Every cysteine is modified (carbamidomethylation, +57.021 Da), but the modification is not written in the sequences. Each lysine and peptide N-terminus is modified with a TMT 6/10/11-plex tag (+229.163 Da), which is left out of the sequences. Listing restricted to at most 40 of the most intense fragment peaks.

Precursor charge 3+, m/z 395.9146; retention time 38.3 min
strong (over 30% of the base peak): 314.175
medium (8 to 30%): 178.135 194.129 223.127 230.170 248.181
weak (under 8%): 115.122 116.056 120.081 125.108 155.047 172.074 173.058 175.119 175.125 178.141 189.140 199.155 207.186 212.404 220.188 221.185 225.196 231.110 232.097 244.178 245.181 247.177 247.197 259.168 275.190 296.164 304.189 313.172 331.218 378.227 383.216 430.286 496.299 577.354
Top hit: TVFIIAHR, probability 0.90
Modifications: only the fixed ones | Elemental formula: C53[13C]4H93N14[15N]O12 | Error: -1.1 ppm | Intensity explained: 11% | Bonds covered: 6 of 7 | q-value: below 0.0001 | Measured neutral mass: 1184.722 Da
Peak annotations: imm(F) 120.081, y(1) 175.119, whole tag 230.170, b(1) 331.218, y(3) 383.216, b(2) 430.286, y(4) 496.299, b(3) 577.354

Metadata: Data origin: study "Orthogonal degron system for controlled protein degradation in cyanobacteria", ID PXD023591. The sample was prepared from Synechococcus elongatus PCC 7942 = FACHB-805. Experimental condition: strain: PCC 7942; method: TMT labelling, nanoLC-MS/MS Q Exactive HF-X, HCD DDA; mixed conditions: uninduced, 2 h induced, 4 h induced degron system (3 replicates each). The peptides come from proteins digested with trypsin.